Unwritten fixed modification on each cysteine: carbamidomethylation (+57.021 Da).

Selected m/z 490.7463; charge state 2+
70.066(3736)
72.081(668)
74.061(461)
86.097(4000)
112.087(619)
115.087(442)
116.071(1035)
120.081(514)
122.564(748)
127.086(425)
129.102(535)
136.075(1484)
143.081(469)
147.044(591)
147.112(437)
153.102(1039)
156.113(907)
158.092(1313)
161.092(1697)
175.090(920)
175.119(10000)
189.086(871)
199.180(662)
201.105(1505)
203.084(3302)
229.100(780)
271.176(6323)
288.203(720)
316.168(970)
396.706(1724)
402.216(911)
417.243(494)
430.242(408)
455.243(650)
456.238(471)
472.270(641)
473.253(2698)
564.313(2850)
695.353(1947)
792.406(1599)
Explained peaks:
- 175.119: y1
- 417.243: y3
- 564.313: y4
- 695.353: y5
- 792.406: y6
- 396.706: y6++
- 189.086: b2
- 158.092: y1-NH3
- 74.061: a1
- 161.092: a2
- 201.105: internal PM-CO
- 229.100: internal PM
- 70.066: P immonium
- 86.097: L/I immonium
- 112.087: R-NH3 immonium
- 120.081: F immonium
Match: TSPMFLER
Probability correct: 99%
Chemical formula: C43H69N11O13S
Precursor error: -1.7 ppm

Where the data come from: The sample under study is from Segatella baroniae B14. Conditions of this sample: strain: B14; material: cells; medium: M2-B. The peptides result from digestion with trypsin. Peptides were fragmented with HCD and the spectra were recorded on Q Exactive HF.